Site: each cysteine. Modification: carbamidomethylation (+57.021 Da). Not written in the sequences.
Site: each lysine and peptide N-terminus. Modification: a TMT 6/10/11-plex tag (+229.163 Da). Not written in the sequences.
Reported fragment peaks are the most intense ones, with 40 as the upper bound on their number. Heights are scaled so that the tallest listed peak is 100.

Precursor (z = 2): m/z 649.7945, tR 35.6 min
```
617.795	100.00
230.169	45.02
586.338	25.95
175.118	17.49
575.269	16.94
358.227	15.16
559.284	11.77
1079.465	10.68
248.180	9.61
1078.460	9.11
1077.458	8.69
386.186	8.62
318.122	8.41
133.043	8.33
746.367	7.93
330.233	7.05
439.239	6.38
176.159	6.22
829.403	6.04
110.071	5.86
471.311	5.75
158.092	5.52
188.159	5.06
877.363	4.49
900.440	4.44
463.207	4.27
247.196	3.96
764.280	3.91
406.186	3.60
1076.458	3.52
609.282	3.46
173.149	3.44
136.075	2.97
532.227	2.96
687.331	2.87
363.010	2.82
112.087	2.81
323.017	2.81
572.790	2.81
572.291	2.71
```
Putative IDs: {"QLDCM(+15.99)ACR": 0.99}
Mods: oxidation on M5 | Precursor mass error: -2.7 ppm | Intensity explained: 66% | Precursor neutral mass: 1297.574 Da | Residues whose order the peaks leave open: A6-C7
What each peak is: 617.795: p-CH4SO(2+), 230.169: intact tag, 586.338: b_3, 175.118: y_1, 358.227: b_1, 318.122: y_2-NH3, 133.043: imm(C(cam)), 746.367: b_4, 330.233: a_1, 829.403: b_5-CH4SO, 471.311: b_2, 158.092: y_1-NH3, 877.363: y_7-CH4SO, 900.440: b_6-CH4SO, 764.280: y_6-CH4SO, 406.186: y_3, 112.087: imm(R-NH3)

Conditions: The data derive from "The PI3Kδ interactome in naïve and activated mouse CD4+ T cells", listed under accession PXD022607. The sample comes from Mus musculus. Sample conditions: material: CD4+ T cell blasts; extract: streptavidin affinity purification; mixed: p110δ-AviTag vs control pull-down, unstimulated vs TCR-stimulated. Cleavage enzyme: trypsin. Setup: Q Exactive Plus, HCD.